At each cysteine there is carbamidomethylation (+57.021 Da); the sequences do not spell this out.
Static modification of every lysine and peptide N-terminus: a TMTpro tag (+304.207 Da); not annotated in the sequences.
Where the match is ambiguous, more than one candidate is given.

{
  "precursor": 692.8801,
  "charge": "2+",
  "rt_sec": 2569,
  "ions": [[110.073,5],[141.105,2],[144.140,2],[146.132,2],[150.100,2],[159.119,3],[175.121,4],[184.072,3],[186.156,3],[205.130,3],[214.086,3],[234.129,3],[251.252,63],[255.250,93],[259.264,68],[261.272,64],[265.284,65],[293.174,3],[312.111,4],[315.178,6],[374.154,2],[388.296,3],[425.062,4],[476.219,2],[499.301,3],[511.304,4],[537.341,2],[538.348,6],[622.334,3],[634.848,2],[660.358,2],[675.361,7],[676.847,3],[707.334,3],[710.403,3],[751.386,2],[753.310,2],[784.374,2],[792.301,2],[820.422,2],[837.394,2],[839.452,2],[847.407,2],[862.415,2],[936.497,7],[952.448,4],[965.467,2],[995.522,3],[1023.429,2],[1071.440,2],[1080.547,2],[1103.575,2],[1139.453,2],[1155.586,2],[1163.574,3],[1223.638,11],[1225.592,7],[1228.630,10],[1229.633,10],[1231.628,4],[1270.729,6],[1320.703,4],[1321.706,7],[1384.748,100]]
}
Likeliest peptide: SGPEGDSK (prob. 0.90)
Molecular formula: C46[13C]14H99N11[15N]4O21
Mass error: -2.5 ppm
Share of listed intensity explained: 19%
Bond coverage: 4 of 7
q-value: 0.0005
From protein: Ubiquitin-associated protein 1 (Ubap1, G3I852)
Residues: 94-101
Observed mass: 1383.746 Da
Residues whose order the peaks leave open: S1-G2, G5-D6, S7-K8
Interpreted peaks:
y2: 538.348
b4: 675.361
y4: 710.403
y5: 839.452
b6: 847.407
y6: 936.497
parent: 1384.748

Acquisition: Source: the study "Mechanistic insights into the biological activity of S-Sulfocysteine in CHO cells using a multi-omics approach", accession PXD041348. The sample material stems from Cricetulus griseus. The sample: run type: fraction series; strain: CHO-K1 GS; material: cells; extract: tryptic peptides, high pH reversed-phase fraction; fraction: fraction 1. Protease for the digest: trypsin. The instrument was timsTOF Pro.